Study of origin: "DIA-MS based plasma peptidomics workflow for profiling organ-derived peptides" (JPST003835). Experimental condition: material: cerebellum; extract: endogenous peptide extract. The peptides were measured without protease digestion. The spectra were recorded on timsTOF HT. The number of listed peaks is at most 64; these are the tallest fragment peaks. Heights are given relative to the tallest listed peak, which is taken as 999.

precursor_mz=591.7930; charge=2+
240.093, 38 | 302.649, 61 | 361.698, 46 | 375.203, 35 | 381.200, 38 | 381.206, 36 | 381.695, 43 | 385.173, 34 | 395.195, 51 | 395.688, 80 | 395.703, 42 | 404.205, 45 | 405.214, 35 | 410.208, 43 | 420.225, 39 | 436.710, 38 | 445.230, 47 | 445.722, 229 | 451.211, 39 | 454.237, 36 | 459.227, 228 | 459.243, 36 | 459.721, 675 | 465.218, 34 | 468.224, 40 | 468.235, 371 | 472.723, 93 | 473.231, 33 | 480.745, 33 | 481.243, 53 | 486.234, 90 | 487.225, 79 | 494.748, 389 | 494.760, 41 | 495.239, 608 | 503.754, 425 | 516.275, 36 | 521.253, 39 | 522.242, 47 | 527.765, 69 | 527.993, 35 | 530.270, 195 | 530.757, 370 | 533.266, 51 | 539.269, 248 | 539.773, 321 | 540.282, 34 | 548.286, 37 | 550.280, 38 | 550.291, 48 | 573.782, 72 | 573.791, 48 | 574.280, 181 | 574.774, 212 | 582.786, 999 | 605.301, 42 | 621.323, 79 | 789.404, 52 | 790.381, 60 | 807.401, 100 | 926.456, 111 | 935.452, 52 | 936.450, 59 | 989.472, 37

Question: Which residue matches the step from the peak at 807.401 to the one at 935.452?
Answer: Between the peaks lies a gap of 128.051, matching glutamine (Q), for which the residue mass is 128.059.

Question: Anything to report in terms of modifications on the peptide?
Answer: Negative.

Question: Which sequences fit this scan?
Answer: QQHRAWQAAS (almost certain)

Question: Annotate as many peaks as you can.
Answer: 789.404 y7, 926.456 y8 +H, 527.765 y9(2+) +Q, 550.280 b4, 621.323 b5 +A, 807.401 b6 +W, 404.205 b6(2+), 935.452 b7 +Q, 468.235 b7(2+), 503.754 b8(2+) +A, 539.269 b9(2+) +A, 533.266 b4-NH3, 302.649 b5-NH3(2+), 790.381 b6-NH3, 395.195 b6-H2O(2+), 395.688 b6-NH3(2+), 459.227 b7-H2O(2+), 459.721 b7-NH3(2+), 989.472 b8-NH3, 494.748 b8-H2O(2+), 495.239 b8-NH3(2+), 530.270 b9-H2O(2+), 530.757 b9-NH3(2+), 582.786 p-H2O(2+), 539.773 b9(2+) 13C, 936.450 b7 13C

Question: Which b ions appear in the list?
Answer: b4, b5, b6, b7, b8 and b9.

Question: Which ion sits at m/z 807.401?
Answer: mz=807.401; ion=b6; description=the first 6 residues (QQHRAW), charge 1+